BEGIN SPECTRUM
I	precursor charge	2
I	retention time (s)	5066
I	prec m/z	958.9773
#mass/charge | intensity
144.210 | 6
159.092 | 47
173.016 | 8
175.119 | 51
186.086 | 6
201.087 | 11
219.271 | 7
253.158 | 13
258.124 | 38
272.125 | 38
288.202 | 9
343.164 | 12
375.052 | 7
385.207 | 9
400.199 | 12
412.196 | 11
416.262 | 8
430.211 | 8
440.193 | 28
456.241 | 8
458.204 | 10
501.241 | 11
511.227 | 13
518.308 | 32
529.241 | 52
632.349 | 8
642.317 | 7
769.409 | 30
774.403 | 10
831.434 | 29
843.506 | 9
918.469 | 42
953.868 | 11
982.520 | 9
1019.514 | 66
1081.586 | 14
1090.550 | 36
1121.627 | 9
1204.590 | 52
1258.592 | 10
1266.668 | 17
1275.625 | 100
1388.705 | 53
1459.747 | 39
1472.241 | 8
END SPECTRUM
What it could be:
1) EAAWAIANATSGGTAEQIR, high, 99%
Intensity explained: 77%
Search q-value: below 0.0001
From protein: Importin subunit alpha (NEMVEDRAFT_v1g169201, A7SD78)
Protein's organism: Nematostella vectensis
Interpreted peaks: 175.119 is y1, 288.202 is y2, 416.262 is y3, 774.403 is y7, 831.434 is y8, 918.469 is y9, 1019.514 is y10, 1090.550 is y11, 1204.590 is y12, 1275.625 is y13, 1388.705 is y14, 1459.747 is y15, 201.087 is b2, 272.125 is b3, 458.204 is b4, 529.241 is b5, 642.317 is b6, 1258.592 is y13-NH3, 440.193 is b4-H2O, 511.227 is b5-H2O, 430.211 is a4, 186.086 is internal AN, 258.124 is internal AW, 400.199 is internal AAWA, 159.092 is imm W

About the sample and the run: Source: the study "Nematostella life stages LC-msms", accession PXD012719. Sample origin: Nematostella vectensis. enzyme=trypsin. Run on Q Exactive, fragmented with HCD.